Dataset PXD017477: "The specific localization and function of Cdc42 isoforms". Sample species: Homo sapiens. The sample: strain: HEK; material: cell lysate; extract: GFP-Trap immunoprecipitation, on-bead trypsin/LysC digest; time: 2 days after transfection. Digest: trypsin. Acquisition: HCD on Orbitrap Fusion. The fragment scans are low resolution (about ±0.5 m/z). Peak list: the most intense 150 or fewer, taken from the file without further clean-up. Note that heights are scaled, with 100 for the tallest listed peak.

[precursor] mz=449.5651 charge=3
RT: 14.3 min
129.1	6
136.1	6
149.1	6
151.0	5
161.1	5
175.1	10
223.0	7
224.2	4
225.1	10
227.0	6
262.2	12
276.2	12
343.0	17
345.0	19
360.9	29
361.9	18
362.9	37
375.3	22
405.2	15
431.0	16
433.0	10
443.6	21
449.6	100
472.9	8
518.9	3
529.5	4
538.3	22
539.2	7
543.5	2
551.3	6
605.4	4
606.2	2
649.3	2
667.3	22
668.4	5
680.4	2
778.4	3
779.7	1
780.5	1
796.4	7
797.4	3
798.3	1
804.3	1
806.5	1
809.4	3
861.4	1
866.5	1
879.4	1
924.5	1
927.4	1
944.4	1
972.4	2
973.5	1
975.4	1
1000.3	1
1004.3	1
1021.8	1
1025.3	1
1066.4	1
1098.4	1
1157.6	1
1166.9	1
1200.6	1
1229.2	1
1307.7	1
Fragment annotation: 362.9 is b8+++, 375.3 is y3+, 538.3 is y4+, 667.3 is y5+, 443.6 is parent-H2O+++, 405.2 is b6++, 276.2 is b4++ or b2-H2O+, 262.2 is y2+, 175.1 is y1+, 539.2 is y4+ isotope, 796.4 is y6+, 136.1 is immonium Y, 551.3 is b4+, 668.4 is y5+ isotope, 605.4 is y9++, 797.4 is y6+ isotope, 809.4 is b6+, 778.4 is y6-H2O+, 649.3 is y5-H2O+, 543.5 is b8++, 680.4 is b5+, 972.4 is b7+, 924.5 is y7+, 973.5 is b7+ isotope
Best candidate: HREKEEYISR
Probability: 0.99
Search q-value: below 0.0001; Source protein: Golgin subfamily A member 2 (GOLGA2, Q08379); Protein's organism: Homo sapiens; Order not fixed by the main ion series: R2-E3